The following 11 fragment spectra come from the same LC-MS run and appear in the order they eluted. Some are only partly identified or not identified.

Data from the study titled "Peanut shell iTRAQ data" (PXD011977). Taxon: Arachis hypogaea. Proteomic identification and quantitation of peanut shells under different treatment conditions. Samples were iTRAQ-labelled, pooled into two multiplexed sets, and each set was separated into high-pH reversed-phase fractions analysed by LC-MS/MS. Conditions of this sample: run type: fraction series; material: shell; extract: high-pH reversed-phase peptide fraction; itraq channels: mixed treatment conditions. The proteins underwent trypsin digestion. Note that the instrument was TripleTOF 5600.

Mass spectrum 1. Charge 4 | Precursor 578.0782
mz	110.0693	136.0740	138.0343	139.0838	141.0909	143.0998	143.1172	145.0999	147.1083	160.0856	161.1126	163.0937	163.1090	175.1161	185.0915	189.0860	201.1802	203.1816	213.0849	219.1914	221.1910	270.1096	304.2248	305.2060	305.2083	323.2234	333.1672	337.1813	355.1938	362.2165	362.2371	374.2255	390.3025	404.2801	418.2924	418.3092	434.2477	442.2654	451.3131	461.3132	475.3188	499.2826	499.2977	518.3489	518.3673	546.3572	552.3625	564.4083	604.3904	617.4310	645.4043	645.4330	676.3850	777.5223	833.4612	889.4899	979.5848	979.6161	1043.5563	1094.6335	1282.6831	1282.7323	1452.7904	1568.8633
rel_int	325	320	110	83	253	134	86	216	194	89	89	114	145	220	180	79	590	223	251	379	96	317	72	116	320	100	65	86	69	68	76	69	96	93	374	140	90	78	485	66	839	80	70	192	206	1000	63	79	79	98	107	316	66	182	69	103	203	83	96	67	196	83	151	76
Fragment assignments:
y1	175.1161
y4	777.5223
y6	979.5848
y9	1282.6831
y11	1452.7904
b1	418.2924
b2	475.3188
b3	546.3572
b4	645.4330
a1	390.3025
a3	518.3673
a4	617.4310
internal PN[+0.9840]G	270.1096
Best candidate: [+304.2054]-IGAVPN[+0.9840]GLSTDSDVAK[+304.2054]R
Reliability: 0.55
Competing matches: [+304.2054]-IGAVPNGLSTDSDVAK[+304.2054]R at M+1 (0.40)
A deamidated peptide is hard to tell from a heavier isotope of the unmodified one.
Neutral mass: 2308.284 Da

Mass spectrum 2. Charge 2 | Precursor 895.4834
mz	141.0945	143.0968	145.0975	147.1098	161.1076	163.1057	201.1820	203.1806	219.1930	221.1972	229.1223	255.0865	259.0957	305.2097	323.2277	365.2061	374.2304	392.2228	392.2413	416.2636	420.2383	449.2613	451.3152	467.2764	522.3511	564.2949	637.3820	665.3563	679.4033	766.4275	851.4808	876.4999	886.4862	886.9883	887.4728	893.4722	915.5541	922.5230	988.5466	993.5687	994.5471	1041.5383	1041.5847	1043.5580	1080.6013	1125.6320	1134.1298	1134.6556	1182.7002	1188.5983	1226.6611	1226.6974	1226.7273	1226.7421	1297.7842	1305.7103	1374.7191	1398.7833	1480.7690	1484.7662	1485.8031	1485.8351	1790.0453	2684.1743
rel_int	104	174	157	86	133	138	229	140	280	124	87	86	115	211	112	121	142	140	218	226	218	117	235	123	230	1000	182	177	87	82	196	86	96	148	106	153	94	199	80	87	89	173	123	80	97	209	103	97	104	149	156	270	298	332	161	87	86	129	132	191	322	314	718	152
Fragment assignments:
y4	416.2636
y11	1125.6320
y12	1226.6974
y14	1398.7833
b1	392.2413
b2	449.2613
b3	564.2949
b7	988.5466
b11	1374.7191
precursor-H2O++	886.4862
precursor-NH3++	886.9883
cleaved tag	305.2097
Best candidate: [+304.2054]-SGN[+0.9840]TPILVATDVAAR
Reliability: 0.40
Neutral mass: 1788.952 Da

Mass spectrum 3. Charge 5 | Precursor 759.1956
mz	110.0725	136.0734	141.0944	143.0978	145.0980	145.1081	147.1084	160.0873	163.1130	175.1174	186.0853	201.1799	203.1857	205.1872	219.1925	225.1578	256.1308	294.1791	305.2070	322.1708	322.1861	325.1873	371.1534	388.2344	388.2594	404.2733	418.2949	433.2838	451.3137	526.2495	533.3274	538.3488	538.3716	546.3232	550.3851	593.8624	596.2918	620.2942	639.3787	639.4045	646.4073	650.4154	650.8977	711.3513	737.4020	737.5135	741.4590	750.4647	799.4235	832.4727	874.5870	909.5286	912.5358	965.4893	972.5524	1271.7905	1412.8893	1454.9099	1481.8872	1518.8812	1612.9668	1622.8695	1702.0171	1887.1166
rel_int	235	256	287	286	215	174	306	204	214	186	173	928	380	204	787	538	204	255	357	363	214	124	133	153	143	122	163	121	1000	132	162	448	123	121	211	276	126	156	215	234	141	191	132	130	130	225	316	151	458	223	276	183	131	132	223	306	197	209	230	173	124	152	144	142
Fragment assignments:
y1	451.3137
y2	538.3488
y3	639.4045
y4	799.4235
b1	737.5135
b2	874.5870
b6++	593.8624
b7++	650.4154
b8	1412.8893
b9++	750.4647
b11	1702.0171
b14++	972.5524
b9-H2O	1481.8872
b9-H2O++	741.4590
b10-H2O	1612.9668
internal TGP	256.1308
internal GPGI	325.1873
imm(H)	110.0725
Best candidate: [+304.2054]-K[+304.2054]HTGPGILSMANAGPGTN[+0.9840]GSQFFIC[+57.0215]TSK[+304.2054]
Reliability: 0.65
Competing matches: [+304.2054]-K[+304.2054]HTGPGILSMANAGPGTNGSQFFIC[+57.0215]TSK[+304.2054] at M+1 (0.20)
A deamidated peptide is hard to tell from a heavier isotope of the unmodified one.
Neutral mass: 3790.942 Da

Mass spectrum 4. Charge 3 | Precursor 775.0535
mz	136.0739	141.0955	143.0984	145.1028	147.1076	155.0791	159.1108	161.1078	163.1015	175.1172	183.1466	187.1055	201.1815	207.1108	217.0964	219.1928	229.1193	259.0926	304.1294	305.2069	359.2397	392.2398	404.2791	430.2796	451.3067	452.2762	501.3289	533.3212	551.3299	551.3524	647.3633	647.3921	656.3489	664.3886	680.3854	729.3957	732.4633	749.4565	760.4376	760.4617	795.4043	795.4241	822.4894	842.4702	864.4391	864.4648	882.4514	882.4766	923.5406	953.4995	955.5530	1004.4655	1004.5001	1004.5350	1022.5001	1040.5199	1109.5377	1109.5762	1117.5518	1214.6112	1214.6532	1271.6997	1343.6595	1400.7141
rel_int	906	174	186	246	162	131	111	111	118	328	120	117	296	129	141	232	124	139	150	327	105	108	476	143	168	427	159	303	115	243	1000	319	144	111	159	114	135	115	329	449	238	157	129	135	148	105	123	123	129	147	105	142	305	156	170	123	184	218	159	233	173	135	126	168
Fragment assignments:
y1	175.1172
y3	359.2397
y4	430.2796
y6	664.3886
y9	1004.4655
y10	1117.5518
y11	1214.6112
b1	404.2791
b2	533.3212
b3	647.3633
b4	760.4617
b7	1109.5762
imm(Y)	136.0739
Best candidate: [+304.2054]-VENLYEGPLD[-18.0106]DQYAAAIR
Reliability: 0.45
Competing matches: [+304.2054]-VENLYEGPLDD[-18.0106]QYAAAIR (0.45)
Too few site-determining ions to place the modification firmly.
Neutral mass: 2322.139 Da

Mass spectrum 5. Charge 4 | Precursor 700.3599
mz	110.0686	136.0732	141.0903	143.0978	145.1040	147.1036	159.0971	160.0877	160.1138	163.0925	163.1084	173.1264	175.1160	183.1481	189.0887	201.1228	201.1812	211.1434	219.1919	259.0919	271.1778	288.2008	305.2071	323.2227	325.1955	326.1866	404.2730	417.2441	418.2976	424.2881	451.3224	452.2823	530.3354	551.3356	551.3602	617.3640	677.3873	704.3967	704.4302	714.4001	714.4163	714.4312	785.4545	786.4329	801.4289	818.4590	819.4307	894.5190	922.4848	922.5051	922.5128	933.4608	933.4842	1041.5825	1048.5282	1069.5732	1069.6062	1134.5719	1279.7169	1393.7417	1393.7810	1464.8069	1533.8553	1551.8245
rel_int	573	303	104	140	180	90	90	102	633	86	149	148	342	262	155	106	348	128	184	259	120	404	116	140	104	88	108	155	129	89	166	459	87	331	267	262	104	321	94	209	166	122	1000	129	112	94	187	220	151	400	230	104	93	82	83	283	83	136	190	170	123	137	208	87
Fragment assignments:
y1	175.1160
y2	288.2008
y3	417.2441
y4	530.3354
y5	617.3640
y6	704.3967
y7	819.4307
y8	933.4608
b1	452.2823
b2	551.3602
b3	714.4163
b4	785.4545
b5	922.5051
b6	1069.5732
b8	1279.7169
b9	1393.7417
b10	1464.8069
b11	1551.8245
b14++	933.4842
y2-NH3	271.1778
a1	424.2881
a5	894.5190
a6	1041.5825
internal PI-CO	183.1481
internal SI	201.1228
internal PI	211.1434
imm(H)	110.0686
imm(Y)	136.0732
Best candidate: [+304.2054]-FVYAHFPINASISNNN[+0.9840]SSIEIR
Reliability: 0.90
Competing matches: [+304.2054]-FVYAHFPINASISNN[+0.9840]NSSIEIR (0.05)
Too few site-determining ions to place the modification firmly.
Bonds covered: 18 of 21; Neutral mass: 2797.410 Da; Order not fixed by the main ion series: P7-I8, I12-N14

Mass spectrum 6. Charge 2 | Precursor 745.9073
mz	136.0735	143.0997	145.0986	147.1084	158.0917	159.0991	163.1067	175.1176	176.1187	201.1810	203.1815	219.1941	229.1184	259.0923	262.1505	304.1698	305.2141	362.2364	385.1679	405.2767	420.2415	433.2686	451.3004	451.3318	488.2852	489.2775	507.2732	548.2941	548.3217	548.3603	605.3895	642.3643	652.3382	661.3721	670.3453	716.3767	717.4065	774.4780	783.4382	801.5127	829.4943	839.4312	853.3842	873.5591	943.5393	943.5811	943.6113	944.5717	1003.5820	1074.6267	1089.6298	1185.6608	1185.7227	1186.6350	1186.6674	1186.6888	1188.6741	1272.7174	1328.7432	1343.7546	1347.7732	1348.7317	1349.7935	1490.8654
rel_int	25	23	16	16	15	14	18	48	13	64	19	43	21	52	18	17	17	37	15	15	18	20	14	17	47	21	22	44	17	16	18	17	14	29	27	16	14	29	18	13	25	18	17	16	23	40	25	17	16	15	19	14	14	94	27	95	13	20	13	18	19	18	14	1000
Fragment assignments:
y1	175.1176
y4	488.2852
y6	716.3767
y7	829.4943
b1	362.2364
b2	433.2686
b3	548.2941
b4	661.3721
b5	774.4780
b9	1186.6888
y1-NH3	158.0917
a2	405.2767
y1 13C	176.1187
Best candidate: [+304.2054]-GADILVEALER at M+1
Reliability: 0.40
Neutral mass: 1489.800 Da (M+1 peak)

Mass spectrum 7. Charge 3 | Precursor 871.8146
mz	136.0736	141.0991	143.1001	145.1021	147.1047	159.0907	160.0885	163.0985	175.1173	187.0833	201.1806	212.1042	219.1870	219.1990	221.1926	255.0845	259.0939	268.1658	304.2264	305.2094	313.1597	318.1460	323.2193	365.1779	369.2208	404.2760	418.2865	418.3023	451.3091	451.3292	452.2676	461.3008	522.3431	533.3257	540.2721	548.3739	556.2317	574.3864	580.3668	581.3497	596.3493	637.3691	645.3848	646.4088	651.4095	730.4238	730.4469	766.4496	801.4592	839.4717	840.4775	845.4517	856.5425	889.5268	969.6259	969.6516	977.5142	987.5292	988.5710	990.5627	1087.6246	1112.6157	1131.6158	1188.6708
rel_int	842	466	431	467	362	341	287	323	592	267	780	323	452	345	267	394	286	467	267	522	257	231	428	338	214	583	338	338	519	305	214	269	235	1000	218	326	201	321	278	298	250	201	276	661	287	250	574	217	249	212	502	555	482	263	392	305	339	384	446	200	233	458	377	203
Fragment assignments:
y1	175.1173
y8	987.5292
b1	418.3023
b2	533.3257
b3	646.4088
b5	856.5425
b6	969.6259
Best candidate: [+304.2054]-LN[+0.9840]LPILPTTTIGSFPQTPELR
Reliability: 0.70
Neutral mass: 2612.422 Da

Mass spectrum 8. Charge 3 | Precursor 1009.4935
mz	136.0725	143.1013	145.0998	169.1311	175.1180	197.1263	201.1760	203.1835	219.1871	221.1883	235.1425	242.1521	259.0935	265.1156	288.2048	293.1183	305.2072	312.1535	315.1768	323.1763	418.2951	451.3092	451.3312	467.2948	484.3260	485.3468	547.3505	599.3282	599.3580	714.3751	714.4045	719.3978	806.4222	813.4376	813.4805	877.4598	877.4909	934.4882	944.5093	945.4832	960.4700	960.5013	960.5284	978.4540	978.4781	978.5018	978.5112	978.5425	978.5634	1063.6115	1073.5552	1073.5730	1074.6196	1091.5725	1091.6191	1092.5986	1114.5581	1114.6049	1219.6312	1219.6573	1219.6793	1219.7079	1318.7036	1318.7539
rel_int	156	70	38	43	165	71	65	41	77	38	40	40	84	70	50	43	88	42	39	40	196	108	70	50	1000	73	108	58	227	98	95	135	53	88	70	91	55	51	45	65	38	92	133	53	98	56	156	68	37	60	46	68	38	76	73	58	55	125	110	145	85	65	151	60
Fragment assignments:
y1	175.1180
y2	288.2048
y4	484.3260
y5	599.3580
y6	714.3751
y7	813.4376
y10	1114.6049
b1	418.2951
b4	719.3978
b5	806.4222
b6	877.4598
b7	978.5018
b8	1091.5725
b9	1219.6573
b10	1318.7036
y4-NH3	467.2948
b7-H2O	960.5013
b8-H2O	1073.5730
internal IQ	242.1521
internal EE	259.0935
internal DPV	312.1535
Best candidate: [+304.2054]-LEGDSATIQVYEETAGLMVN[+0.9840]DPVLR at M+1
Reliability: 0.85
Bonds covered: 15 of 24; Neutral mass: 3025.459 Da (M+1 peak); Order not fixed by the main ion series: E2-D4, Y11-A15, G16-M18, P22-V23

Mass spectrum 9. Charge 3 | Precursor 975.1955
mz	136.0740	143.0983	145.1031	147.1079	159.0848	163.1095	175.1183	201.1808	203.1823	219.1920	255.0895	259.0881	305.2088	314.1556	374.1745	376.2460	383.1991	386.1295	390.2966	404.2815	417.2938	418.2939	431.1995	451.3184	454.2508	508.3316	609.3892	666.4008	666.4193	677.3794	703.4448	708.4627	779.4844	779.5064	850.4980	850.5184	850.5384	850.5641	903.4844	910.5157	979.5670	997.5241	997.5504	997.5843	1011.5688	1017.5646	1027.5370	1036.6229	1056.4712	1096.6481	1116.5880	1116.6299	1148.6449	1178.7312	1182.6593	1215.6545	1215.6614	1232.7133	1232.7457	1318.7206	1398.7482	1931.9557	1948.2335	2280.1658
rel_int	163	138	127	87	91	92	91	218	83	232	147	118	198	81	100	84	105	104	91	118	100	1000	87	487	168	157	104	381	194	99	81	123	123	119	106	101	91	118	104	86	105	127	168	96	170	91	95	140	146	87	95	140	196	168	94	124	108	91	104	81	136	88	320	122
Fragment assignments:
y1	451.3184
y2	508.3316
y3	609.3892
y4	666.4008
y5	779.4844
y6	850.5384
y7	1036.6229
y9	1232.7457
b1	418.2939
b5	903.4844
b7	1116.5880
b8	1215.6614
a1	390.2966
imm(Y)	136.0740
cleaved tag	305.2088
Best candidate: [+304.2054]-IPSWN[+0.9840]NVVLAYEPVWAIGTGK[+304.2054]
Reliability: 0.90
Bonds covered: 12 of 20; Neutral mass: 2922.565 Da; Order not fixed by the main ion series: P2-N5, N6-V7, L9-E12, P13-V14

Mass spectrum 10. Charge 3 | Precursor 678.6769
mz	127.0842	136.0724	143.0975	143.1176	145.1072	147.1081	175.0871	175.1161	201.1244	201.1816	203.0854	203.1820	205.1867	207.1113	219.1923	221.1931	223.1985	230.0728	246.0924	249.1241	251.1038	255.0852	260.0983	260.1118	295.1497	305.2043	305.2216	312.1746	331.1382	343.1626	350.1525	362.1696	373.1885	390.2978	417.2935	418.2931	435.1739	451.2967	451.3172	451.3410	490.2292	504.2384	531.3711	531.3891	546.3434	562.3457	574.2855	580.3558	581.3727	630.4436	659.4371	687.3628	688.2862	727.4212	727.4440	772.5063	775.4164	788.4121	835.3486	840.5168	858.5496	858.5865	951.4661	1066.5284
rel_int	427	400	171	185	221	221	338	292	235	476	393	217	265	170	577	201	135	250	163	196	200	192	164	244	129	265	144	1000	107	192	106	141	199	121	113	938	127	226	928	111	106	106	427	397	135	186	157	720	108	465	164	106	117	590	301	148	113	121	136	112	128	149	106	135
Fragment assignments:
y1	451.3172
y2	580.3558
y3	727.4212
y4	840.5168
b2	203.0854
b4	373.1885
b5	504.2384
y2-H2O	562.3457
b7-NH3	688.2862
b8-NH3	835.3486
a2	175.0871
internal IND	343.1626
internal FIND	490.2292
Best candidate: AMGIMNSFINDIFEK[+304.2054]
Reliability: 0.99
Bonds covered: 7 of 14; Neutral mass: 2033.009 Da; Order not fixed by the main ion series: A1-M2, G3-I4, N6-D11

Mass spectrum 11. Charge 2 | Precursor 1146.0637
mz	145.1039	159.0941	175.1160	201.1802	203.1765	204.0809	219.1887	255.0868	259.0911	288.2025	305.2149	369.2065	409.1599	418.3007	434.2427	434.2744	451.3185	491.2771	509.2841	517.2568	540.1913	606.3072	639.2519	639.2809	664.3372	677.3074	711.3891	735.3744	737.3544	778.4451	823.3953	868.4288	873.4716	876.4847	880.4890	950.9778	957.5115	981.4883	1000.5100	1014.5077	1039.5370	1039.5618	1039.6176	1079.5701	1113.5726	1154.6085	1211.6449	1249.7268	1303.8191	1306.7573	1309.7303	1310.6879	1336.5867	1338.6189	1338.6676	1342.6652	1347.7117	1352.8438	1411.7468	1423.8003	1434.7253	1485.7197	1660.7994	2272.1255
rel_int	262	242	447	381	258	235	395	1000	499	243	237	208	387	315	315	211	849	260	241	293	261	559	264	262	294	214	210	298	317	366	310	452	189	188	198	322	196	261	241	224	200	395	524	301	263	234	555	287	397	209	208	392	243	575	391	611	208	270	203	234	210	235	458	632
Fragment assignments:
y1	175.1160
y2	288.2025
y8	1039.5618
y9	1154.6085
y10	1211.6449
y11	1310.6879
y12	1423.8003
b2	491.2771
b3	606.3072
b6	981.4883
b4-H2O	735.3744
cleaved tag	305.2149
Best candidate: [+304.2054]-EGN[+0.9840]FDLVGN[+0.9840]NFPVFFIR
Reliability: 0.90
Competing matches: [+304.2054]-EGN[+0.9840]FDLVGNN[+0.9840]FPVFFIR (0.05)
Too few site-determining ions to place the modification firmly.
Bonds covered: 9 of 16; Neutral mass: 2290.113 Da; Order not fixed by the main ion series: E1-G2, F4-D5, N10-F15